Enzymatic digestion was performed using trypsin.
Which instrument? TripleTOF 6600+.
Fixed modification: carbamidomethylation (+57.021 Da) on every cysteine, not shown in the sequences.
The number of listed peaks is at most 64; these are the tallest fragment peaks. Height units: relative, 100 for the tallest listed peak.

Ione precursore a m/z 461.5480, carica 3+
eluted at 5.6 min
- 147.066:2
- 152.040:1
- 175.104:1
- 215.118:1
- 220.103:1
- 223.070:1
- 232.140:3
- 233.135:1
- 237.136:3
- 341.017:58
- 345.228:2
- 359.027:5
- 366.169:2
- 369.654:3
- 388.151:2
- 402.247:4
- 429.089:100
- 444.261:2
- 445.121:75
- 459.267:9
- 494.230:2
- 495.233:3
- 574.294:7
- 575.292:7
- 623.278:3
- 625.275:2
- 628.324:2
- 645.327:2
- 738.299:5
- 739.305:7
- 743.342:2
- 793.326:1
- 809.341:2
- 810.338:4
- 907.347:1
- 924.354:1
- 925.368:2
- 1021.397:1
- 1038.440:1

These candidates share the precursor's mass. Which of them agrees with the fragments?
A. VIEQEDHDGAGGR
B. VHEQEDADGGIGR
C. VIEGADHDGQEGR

Answer: B
Looking at matched b and y ions, we get 1 for A, 13 for B and 1 for C.

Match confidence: confident, 99%
Fragment annotation: y2-NH3+ (215.12), y2+ (232.14), b2+ (237.14), y3+ (345.23), b6++ (369.65), y4+ (402.25), y5+ (459.27), b4+ (494.23), y6+ (574.29), b5+ (623.28), y7+ (645.33), b6+ (738.30), y8-NH3+ (743.34), b7+ (809.34), b8-NH3+ (907.35), b8+ (924.35), b10-NH3+ (1021.40)